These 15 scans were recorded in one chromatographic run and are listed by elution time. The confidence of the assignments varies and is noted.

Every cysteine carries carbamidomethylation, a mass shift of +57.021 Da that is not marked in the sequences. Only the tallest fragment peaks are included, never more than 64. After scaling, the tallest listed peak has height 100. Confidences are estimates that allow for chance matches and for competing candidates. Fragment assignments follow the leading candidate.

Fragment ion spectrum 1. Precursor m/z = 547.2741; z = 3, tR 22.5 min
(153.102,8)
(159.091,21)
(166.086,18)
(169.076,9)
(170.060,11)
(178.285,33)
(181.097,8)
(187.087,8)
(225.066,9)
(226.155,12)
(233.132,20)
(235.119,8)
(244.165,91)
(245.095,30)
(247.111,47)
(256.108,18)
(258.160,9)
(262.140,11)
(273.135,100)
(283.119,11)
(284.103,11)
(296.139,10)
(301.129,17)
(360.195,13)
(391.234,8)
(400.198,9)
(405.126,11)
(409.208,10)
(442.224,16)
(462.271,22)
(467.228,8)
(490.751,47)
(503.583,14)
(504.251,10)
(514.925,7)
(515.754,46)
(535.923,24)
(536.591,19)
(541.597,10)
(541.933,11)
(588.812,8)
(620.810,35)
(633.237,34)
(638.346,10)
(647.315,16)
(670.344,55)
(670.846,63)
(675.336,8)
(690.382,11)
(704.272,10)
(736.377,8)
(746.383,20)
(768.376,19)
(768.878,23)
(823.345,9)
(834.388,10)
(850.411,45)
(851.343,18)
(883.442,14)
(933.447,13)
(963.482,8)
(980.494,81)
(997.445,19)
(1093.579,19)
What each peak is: 262.140 is y2 | 409.208 is y3 | 647.315 is y5 | 746.383 is y6 | 883.442 is y7 | 442.224 is y7^2 | 980.494 is y8 | 490.751 is y8^2 | 1093.579 is y9 | 620.810 is y10^2 | 670.344 is y11^2 | 301.129 is b2 | 400.198 is b3 | 588.812 is y10-CH4SO^2 | 638.346 is y11-CH4SO^2 | 283.119 is b2-H2O | 284.103 is b2-NH3 | 273.135 is a2 | 541.597 is prec-NH3^3 | 360.195 is VM(+15.99)I internal | 159.091 is immonium W | 541.933 is prec-NH3^3+i | 670.846 is y11^2+i
Ranking: {"NWVM(+15.99)IPHVTHFDK": "high"}
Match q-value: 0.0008 | Taxon: Escherichia coli

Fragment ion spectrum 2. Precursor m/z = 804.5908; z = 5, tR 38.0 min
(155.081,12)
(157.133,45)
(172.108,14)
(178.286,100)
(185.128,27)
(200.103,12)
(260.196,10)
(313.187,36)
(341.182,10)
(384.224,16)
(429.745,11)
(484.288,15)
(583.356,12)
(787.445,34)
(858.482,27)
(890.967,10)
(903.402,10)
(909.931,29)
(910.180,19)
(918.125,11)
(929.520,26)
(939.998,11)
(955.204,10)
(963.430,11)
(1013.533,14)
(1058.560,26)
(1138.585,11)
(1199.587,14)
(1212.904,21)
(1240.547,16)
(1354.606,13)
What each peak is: 260.196 is y2 | 484.288 is y4 | 583.356 is y5 | 787.445 is y7 | 858.482 is y8 | 429.745 is y8^2 | 929.520 is y9 | 1058.560 is y10 | 1199.587 is y22^2 | 185.128 is b2 | 313.187 is b3 | 384.224 is b4 | 157.133 is a2 | 155.081 is GP internal | 172.108 is QA-CO internal | 200.103 is QA internal
Ranking: {"ALQAPEYGEHATGPAQDEEFVLAHADNVEAAGFVSHLK": "fairly high"}
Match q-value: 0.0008 | Taxon: Escherichia coli

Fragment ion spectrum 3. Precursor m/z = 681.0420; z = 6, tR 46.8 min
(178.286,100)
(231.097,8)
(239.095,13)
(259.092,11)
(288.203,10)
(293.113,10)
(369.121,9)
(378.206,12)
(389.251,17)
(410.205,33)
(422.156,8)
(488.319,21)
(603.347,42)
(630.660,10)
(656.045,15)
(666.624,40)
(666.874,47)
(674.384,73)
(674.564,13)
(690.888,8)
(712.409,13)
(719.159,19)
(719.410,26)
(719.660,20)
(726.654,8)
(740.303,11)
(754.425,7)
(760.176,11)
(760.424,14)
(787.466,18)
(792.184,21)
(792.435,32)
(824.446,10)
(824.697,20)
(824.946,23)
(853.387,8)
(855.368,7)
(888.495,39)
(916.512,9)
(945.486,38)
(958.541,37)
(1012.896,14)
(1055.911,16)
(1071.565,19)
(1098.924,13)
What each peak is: 288.203 is y2 | 389.251 is y3 | 488.319 is y4 | 603.347 is y5 | 674.384 is y6 | 787.466 is y7 | 916.512 is y8 | 656.045 is b17^3 | 888.495 is b23^3 | 958.541 is b25^3 | 1012.896 is b26^3 | 1055.911 is b27^3 | 1098.924 is b28^3 | 422.156 is YEE internal
Ranking: {"KRPLLHVETPPREVLEALANERNPLYEEIADVTIR": "fairly high"}
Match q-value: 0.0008 | Taxon: Escherichia coli

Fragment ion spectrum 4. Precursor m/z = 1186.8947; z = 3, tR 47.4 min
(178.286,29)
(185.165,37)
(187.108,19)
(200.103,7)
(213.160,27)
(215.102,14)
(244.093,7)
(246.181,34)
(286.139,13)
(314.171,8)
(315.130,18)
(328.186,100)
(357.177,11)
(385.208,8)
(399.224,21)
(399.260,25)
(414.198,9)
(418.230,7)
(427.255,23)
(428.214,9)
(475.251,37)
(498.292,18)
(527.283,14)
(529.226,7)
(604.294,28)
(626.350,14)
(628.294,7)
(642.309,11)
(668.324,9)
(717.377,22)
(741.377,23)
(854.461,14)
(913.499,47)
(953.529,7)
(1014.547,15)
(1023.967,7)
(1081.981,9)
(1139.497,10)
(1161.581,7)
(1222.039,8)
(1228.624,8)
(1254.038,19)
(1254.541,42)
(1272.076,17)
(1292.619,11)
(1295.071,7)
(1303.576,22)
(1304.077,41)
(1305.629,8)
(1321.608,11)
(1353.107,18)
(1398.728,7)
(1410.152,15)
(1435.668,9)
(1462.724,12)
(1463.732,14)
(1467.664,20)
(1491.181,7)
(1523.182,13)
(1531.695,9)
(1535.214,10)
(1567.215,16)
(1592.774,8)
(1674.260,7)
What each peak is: 246.181 is y2 | 418.230 is y4 | 475.251 is y5 | 604.294 is y6 | 717.377 is y7 | 913.499 is y9 | 1014.547 is y10 | 1161.581 is y11 | 1292.619 is y12 | 1462.724 is y14 | 1023.967 is y19^2 | 1254.038 is y23^2 | 1303.576 is y24^2 | 1353.107 is y25^2 | 213.160 is b2 | 328.186 is b3 | 427.255 is b4 | 498.292 is b5 | 626.350 is b6 | 741.377 is b7 | 854.461 is b8 | 953.529 is b9 | 1228.624 is y12-CH4SO | 1398.728 is y14-CH4SO | 1222.039 is y23-CH4SO^2 | 1295.071 is y24-NH3^2 | 185.165 is a2 | 399.260 is a4 | 187.108 is VD-CO internal | 200.103 is AQ internal | 215.102 is VD internal | 244.093 is QD internal | 286.139 is DVA internal | 314.171 is VDV internal | 315.130 is AQD internal | 357.177 is QDL internal | 385.208 is VDVA internal | 399.224 is VIEG internal | 414.198 is DVAQ internal | 428.214 is AQDL internal | 1254.541 is y23^2+i | 1304.077 is y24^2+i | 1463.732 is y14+i
Ranking: {"LVDVAQDLVVTEDDCGTHEGIMM(+15.99)TPVIEGGDVK": "fairly high"}
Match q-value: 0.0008 | Taxon: Escherichia coli

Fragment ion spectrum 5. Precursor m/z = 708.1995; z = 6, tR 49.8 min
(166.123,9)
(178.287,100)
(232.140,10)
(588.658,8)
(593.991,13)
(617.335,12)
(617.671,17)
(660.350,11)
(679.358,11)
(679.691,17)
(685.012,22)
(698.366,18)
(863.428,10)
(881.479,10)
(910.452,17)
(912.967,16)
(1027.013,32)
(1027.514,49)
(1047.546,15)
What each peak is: 232.140 is y2 | 910.452 is y9 | 863.428 is y16^2 | 912.967 is y17^2 | 1027.013 is y19^2 | 685.012 is y19^3 | 617.335 is b17^3 | 660.350 is b18^3 | 679.358 is b19^3 | 698.366 is b20^3 | 617.671 is b17^3+i | 679.691 is b19^3+i | 1027.514 is y19^2+i
Ranking: {"KM(+15.99)TLGIRPEHIALSSQAEGGVPMVMDTLEILGADNLAHGR": "low"}

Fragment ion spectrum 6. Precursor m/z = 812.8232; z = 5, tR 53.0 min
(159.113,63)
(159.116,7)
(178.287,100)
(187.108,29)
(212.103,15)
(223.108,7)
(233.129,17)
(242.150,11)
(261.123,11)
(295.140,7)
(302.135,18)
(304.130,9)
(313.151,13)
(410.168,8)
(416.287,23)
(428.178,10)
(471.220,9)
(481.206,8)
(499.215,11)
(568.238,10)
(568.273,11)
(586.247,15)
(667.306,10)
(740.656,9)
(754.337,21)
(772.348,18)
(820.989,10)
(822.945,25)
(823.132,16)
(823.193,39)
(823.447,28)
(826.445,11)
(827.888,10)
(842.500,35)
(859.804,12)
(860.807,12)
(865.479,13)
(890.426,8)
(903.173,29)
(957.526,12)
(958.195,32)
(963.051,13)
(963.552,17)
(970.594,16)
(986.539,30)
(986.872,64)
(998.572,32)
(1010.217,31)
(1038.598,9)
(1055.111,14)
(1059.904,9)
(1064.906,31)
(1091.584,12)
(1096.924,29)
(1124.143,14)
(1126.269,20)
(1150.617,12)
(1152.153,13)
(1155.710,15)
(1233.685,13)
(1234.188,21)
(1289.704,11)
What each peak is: 416.287 is y4 | 842.500 is y8 | 970.594 is y9 | 1155.710 is y11 | 963.051 is y18^2 | 998.572 is y19^2 | 1055.111 is y20^2 | 1152.153 is y22^2 | 1233.685 is y23^2 | 865.479 is y24^3 | 903.173 is y25^3 | 957.526 is y26^3 | 986.539 is y27^3 | 1010.217 is y28^3 | 1096.924 is y30^3 | 187.108 is b2 | 302.135 is b3 | 772.348 is b8 | 667.306 is b7-H2O | 754.337 is b8-H2O | 159.113 is a2 | 212.103 is PN internal | 233.129 is PY-CO internal | 242.150 is LQ internal | 261.123 is PY internal | 295.140 is PNT-H2O internal | 313.151 is PNT internal | 428.178 is DPNT internal | 471.220 is PNTAS internal | 568.273 is YLQY internal | 963.552 is y18^2+i | 986.872 is y27^3+i | 1234.188 is y23^2+i
Ranking: {"SVDPNTASPYASYLQYGHIAGIDEILEGKKPITDLGVK": "fairly high"}
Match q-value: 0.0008 | Taxon: Escherichia coli

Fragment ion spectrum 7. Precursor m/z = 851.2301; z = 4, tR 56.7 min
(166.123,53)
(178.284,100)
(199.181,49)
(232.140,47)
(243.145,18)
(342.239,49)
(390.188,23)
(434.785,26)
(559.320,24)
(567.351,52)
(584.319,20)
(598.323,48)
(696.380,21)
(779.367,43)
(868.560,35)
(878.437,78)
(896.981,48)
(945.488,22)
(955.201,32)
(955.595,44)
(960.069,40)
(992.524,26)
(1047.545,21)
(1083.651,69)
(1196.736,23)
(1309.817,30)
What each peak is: 868.560 is y7 | 434.785 is y7^2 | 955.595 is y8 | 1083.651 is y10 | 1196.736 is y11 | 1309.817 is y12 | 960.069 is y19^2 | 199.181 is a2
Ranking: {"LIAQNPVSYNFHVPLADGGVLLGASPELLLRK": "low"}

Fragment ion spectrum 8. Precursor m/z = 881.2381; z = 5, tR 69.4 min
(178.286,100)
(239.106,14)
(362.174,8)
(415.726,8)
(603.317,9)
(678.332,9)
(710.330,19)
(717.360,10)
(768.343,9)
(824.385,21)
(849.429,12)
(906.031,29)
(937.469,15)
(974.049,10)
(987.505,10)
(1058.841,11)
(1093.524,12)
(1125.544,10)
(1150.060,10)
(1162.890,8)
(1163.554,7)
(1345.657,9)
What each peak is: 710.330 is y11^2 | 824.385 is y13^2 | 937.469 is y15^2 | 362.174 is b3 | 603.317 is b5 | 717.360 is b6 | 1093.524 is b19^2 | 1150.060 is b20^2 | 678.332 is y11-CH4SO^2
Ranking: {"TM(+15.99)LLQNIAQSIAYNHPDCVLMVLLIDERPEEVTEM(+15.99)QR": "low"}

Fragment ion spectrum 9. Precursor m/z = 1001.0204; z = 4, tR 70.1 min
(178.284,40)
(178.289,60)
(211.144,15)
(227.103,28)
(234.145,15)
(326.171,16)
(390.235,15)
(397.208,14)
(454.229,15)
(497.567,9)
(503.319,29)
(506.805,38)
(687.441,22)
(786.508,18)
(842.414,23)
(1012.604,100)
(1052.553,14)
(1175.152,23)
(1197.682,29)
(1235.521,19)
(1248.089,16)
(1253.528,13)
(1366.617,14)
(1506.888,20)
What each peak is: 234.145 is y2 | 390.235 is y4 | 503.319 is y5 | 687.441 is y7 | 786.508 is y8 | 1012.604 is y10 | 506.805 is y10^2 | 1197.682 is y12 | 1506.888 is y15 | 1253.528 is b12 | 1366.617 is b13 | 1248.089 is b25^2 | 454.229 is b5-H2O | 1235.521 is b12-H2O | 211.144 is PI internal | 227.103 is PE internal | 326.171 is PEV internal | 397.208 is APEV internal
Ranking: {"LTAGEMQGGCFTISSIGGLGTTHFAPIVNAPEVAILGVSK": "fairly high"}
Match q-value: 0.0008 | Taxon: Escherichia coli

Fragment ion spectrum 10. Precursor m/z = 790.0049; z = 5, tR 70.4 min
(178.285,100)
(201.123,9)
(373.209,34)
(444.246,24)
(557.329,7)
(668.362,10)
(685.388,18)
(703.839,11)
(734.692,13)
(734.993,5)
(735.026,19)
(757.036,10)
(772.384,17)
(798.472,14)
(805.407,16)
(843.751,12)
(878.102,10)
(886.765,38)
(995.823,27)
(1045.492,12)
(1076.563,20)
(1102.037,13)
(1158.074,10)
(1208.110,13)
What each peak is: 373.209 is y3 | 444.246 is y4 | 557.329 is y5 | 685.388 is y6 | 798.472 is y7 | 1076.563 is y9 | 703.839 is b13^2 | 734.692 is b20^3 | 1158.074 is b21^2 | 772.384 is b21^3 | 805.407 is b22^3 | 843.751 is b23^3 | 886.765 is b24^3 | 995.823 is b27^3 | 668.362 is y6-NH3 | 735.026 is b20^3+i
Ranking: {"FLHEASEIVHAGDPDREGQLLVDEVLDYLQLAPEK": "fairly high"}
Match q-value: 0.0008 | Taxon: Escherichia coli

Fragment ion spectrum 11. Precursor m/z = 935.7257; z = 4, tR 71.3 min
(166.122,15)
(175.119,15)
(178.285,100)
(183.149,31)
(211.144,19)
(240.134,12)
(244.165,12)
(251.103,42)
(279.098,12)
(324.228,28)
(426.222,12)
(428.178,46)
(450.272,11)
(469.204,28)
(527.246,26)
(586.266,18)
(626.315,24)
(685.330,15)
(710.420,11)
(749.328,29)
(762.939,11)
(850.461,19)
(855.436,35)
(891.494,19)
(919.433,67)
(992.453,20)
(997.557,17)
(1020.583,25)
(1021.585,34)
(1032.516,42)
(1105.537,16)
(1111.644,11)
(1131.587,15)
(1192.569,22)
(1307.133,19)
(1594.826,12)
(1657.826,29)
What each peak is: 175.119 is y1 | 586.266 is y4 | 749.328 is y5 | 919.433 is y7 | 1032.516 is y8 | 1131.587 is y9 | 1657.826 is y14 | 992.453 is b9 | 1105.537 is b10 | 1192.569 is b11 | 685.330 is y5-CH4SO | 855.436 is y7-CH4SO | 324.228 is PII internal | 428.178 is PSQD internal | 469.204 is PANGE internal | 527.246 is PSQDV internal | 626.315 is PSQDVV internal
Ranking: {"ALM(+15.99)MSTNNILSPANGEPIIVPSQDVVLGLYYM(+15.99)TR": "low", "ALMM(+15.99)STNNILSPANGEPIIVPSQDVVLGLYYM(+15.99)TR": "low"}
Taxon: Escherichia coli

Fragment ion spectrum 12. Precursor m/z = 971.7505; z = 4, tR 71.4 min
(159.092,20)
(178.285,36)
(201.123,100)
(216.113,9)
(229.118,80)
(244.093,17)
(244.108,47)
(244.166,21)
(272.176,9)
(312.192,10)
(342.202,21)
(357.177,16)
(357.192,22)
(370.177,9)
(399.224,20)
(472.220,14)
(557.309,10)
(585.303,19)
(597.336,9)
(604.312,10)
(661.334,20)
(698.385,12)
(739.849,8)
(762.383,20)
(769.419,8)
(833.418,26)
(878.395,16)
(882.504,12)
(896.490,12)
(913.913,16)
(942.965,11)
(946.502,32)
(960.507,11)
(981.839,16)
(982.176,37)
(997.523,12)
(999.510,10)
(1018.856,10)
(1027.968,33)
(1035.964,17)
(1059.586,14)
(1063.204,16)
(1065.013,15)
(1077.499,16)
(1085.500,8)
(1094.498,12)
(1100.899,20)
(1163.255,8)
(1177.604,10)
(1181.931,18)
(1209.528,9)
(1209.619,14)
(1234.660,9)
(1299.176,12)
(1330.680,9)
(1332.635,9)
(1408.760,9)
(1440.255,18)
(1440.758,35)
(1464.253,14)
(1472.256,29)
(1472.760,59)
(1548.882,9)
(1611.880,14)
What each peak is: 604.312 is y6 | 661.334 is y7 | 762.383 is y8 | 833.418 is y9 | 946.502 is y10 | 1059.586 is y11 | 1611.880 is y16 | 1209.619 is y23^2 | 1330.680 is y25^2 | 1472.256 is y28^2 | 981.839 is y28^3 | 229.118 is b2 | 342.202 is b3 | 399.224 is b4 | 585.303 is b5 | 698.385 is b6 | 597.336 is y7-CH4SO | 769.419 is y9-CH4SO | 882.504 is y10-CH4SO | 1440.255 is y28-CH4SO^2 | 201.123 is a2 | 557.309 is a5 | 357.177 is IDQ internal | 357.192 is IGW internal | 472.220 is GWID internal | 159.092 is immonium W | 982.176 is y28^3+i | 1440.758 is y28-CH4SO^2+i | 1472.760 is y28^2+i
Ranking: {"DLIGWIDQPSVELSNALM(+15.99)HHPDINLILATGGPGM(+15.99)VK": "fairly high"}
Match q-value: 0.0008 | Taxon: Escherichia coli

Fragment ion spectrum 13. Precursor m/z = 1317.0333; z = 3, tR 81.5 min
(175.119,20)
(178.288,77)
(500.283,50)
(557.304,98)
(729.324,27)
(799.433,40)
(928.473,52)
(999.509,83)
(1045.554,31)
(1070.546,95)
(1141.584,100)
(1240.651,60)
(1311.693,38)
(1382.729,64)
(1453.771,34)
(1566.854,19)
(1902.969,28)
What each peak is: 175.119 is y1 | 500.283 is y4 | 557.304 is y5 | 799.433 is y7 | 928.473 is y8 | 999.509 is y9 | 1070.546 is y10 | 1141.584 is y11 | 1240.651 is y12 | 1311.693 is y13 | 1382.729 is y14 | 1453.771 is y15 | 1566.854 is y16 | 1045.554 is b9
Ranking: {"YILAVQEEVKPALGCTEPISLALAAAVAAAELEGPVER": "fairly high"}
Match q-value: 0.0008 | Taxon: Escherichia coli

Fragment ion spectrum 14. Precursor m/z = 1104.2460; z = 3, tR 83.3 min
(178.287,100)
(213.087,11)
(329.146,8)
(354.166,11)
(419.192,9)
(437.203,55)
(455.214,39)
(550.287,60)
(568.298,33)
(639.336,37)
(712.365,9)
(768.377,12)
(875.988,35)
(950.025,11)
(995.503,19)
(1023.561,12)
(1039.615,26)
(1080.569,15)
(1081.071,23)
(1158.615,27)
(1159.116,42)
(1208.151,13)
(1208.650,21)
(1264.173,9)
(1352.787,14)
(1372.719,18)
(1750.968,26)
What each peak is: 1039.615 is y10 | 1352.787 is y13 | 1750.968 is y17 | 875.988 is y17^2 | 1080.569 is y20^2 | 1158.615 is y22^2 | 1208.151 is y23^2 | 354.166 is b3 | 455.214 is b4 | 568.298 is b5 | 639.336 is b6 | 768.377 is b7 | 995.503 is b9 | 437.203 is b4-H2O | 550.287 is b5-H2O | 329.146 is AEQ internal | 419.192 is GVDF internal | 1081.071 is y20^2+i | 1159.116 is y22^2+i | 1208.650 is y23^2+i
Ranking: {"(-17.03)-QLETLAEQVGVDFFPSDVGQKPVDIVNAALK": "fairly high"}
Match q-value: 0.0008 | Taxon: Escherichia coli

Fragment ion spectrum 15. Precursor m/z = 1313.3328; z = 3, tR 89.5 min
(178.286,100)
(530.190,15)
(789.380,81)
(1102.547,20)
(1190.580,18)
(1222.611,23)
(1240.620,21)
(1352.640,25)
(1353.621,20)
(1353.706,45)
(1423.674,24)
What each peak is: 789.380 is y7 | 1102.547 is y10 | 1352.640 is y12 | 1423.674 is y13 | 1240.620 is b11 | 1353.706 is b12 | 1222.611 is b11-H2O | 530.190 is PAMDD internal
Ranking: {"IDDAEVHFLTVIPSLPYYASLGLAYSAELPAMDDLK": "low"}

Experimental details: Organism(s): Escherichia coli. Anti-FLAG pulldown with TEV elution; sulfo-SDA crosslinking (50-1000 µM) with UV stimulation at 365 nm; LysC/trypsin digestion; Superdex peptide SEC fractionation; nanoLC on 50 cm EASY-Spray C18; Orbitrap Fusion Lumos DDA with HCD; xiSEARCH. Sample conditions: run type: fraction series; strain: K12; material: affinity pull-down eluate from cell lysate; genotype: SPA-tagged nusG; treatment: anti-FLAG pull-down, bait NusG; extract: sulfo-SDA crosslinked tryptic peptides, peptide size exclusion fraction; fraction: SEC fraction 05. Protease for the digest: trypsin. Spectra from Orbitrap Fusion Lumos.